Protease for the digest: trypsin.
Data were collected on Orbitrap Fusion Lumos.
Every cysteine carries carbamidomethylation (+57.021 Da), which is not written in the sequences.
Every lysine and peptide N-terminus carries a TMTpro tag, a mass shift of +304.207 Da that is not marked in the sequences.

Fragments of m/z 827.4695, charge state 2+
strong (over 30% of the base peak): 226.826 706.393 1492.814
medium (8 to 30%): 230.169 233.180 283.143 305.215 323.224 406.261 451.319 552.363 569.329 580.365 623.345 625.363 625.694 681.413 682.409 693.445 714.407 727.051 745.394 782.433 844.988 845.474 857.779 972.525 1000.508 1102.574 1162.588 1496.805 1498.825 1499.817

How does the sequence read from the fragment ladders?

The neutral mass calculated from the precursor m/z 827.4695 and charge 2+ is 1652.924 Da.

y ions: C-terminus first, starting mass water plus a proton (19.018):
y1 451.319: +432.301 = K(+304.21)
y2 552.363: +101.044 = T
y3 681.413: +129.050 = E
y5 972.525: +291.112 = a gap that may be Q + Y (this step gives no order)
From the final y ion to the full peptide (MH+): 681.41 = an unassigned stretch

In the b series, reading runs from the N-terminus and begins at a proton (1.007):
b1 406.261: +405.254 = T with the terminal +304.21
b2 569.329: +163.068 = Y
b3 682.409: +113.080 = L/I
b4 845.474: +163.065 = Y
b6 1102.574: +257.100 = a gap that may be A + W, or C(+57.02) + P, or E + Q (this step gives no order)
From the last b ion to the whole peptide (MH+ - H2O): 533.35 = a gap that may be K(+304.21) + T (this step gives no order)

From b 845.474, y 681.413 and the neutral mass: 128.05 = Q

Peptide: TYLYQETK | calculated mass: 1652.927 Da. The ladders do not distinguish L from I.

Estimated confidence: 0.99
Explained peaks: 305.22: cleaved tag, 406.26: b1, 451.32: y1, 552.36: y2, 569.33: b2, 681.41: y3, 682.41: b3, 845.47: b4, 972.53: y5, 1102.57: b6